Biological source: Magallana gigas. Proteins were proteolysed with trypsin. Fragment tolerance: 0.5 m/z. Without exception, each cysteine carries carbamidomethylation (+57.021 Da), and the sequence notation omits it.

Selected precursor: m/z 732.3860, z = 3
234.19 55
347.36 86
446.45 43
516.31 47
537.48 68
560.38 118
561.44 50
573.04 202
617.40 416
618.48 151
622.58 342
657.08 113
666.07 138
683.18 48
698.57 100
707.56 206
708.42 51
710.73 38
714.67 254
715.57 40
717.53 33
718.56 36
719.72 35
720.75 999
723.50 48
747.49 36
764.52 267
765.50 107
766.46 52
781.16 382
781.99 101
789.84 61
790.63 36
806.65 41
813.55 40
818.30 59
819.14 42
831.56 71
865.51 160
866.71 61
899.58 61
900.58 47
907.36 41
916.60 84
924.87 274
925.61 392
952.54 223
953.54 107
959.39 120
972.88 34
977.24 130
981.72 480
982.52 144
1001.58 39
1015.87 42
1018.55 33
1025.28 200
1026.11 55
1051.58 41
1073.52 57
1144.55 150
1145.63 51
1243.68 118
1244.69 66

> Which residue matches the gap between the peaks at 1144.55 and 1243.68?
Gap 99.13: valine (V), residue mass 99.07.

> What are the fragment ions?
234.19 → y2 +SK
347.36 → y3 +I
446.45 → y4 +V
560.38 → y5 +N
617.40 → y6 +G
764.52 → y7 +F
865.51 → y8 +T
952.54 → y9 +S
1051.58 → y10 +V
977.24 → y19(2+)
516.31 → b5
1073.52 → b10
537.48 → b10(2+)
1144.55 → b11 +A
573.04 → b11(2+)
1243.68 → b12 +V
622.58 → b12(2+)
666.07 → b13(2+) +S
789.84 → b15(2+) +TF
981.72 → b19(2+)
1025.28 → b20(2+) +S
747.49 → y7-NH3
657.08 → b13-H2O(2+)
707.56 → b14-H2O(2+)
781.16 → b15-H2O(2+)
561.44 → y5+i
618.48 → y6+i
765.50 → y7+i
953.54 → y9+i
1145.63 → b11+i
1244.69 → b12+i

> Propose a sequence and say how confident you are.
IESSVDSILEAVSTFGNVISK - near certain

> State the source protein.
Latrophilin-2 (CGI_10018684, K1RZC1), residues 1741 to 1761 (other genes whose proteins hold it: 1).

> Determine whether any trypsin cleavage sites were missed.
Count: 0.

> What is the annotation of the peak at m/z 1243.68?
mz=1243.68; ion=b12; description=the first 12 residues (IESSVDSILEAV), charge 1+

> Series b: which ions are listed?
b5, b10, b11, b12, b13, b15, b19 and b20.